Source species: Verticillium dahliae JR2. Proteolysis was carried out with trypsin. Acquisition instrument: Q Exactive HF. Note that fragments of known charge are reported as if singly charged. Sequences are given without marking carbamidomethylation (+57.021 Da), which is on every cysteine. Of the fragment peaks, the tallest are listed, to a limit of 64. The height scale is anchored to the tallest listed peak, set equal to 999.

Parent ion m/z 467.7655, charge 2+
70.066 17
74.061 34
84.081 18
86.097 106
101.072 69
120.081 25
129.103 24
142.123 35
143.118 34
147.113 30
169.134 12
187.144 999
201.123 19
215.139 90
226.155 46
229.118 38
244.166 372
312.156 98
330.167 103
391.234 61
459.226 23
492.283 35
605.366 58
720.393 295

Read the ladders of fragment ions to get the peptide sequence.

Precursor m/z 467.7655 at 2+ works out to 933.516 Da neutral mass.

y series (read from the C-terminus; start 19.018, water plus a proton):
y1 147.113: +128.095 = K
y2 244.166: +97.053 = P
y3 391.234: +147.068 = F
y4 492.283: +101.049 = T
y5 605.366: +113.083 = L/I
y6 720.393: +115.027 = D
Gap from the last y ion to MH+: 214.13 = a gap (could be L/I + T, in either order)

With a proton (1.007) as the starting point, the b ladder from the N-terminus reads:
b2 215.139: +214.132 = a gap (could be L/I + T, in either order)
b3 330.167: +115.028 = D

Sequence with mass gaps: [gap 214.132]DLTFPK. I and L are not distinguished.

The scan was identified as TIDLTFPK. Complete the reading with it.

214.132 Da is TI, whose residues add up to 214.132.
Peptide mass: 933.517 Da (calculated).

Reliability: high
Ions assigned: 70.07 imm(P); 74.06 a(1); 84.08 imm(K-NH3); 86.10 imm(L/I); 120.08 imm(F); 129.10 y(1)-H2O; 147.11 y(1); 187.14 a(2); 201.12 ID-CO internal; 215.14 b(2); 226.16 y(2)-H2O; 229.12 ID internal; 244.17 y(2); 312.16 b(3)-H2O; 330.17 b(3); 391.23 y(3); 492.28 y(4); 605.37 y(5); 720.39 y(6)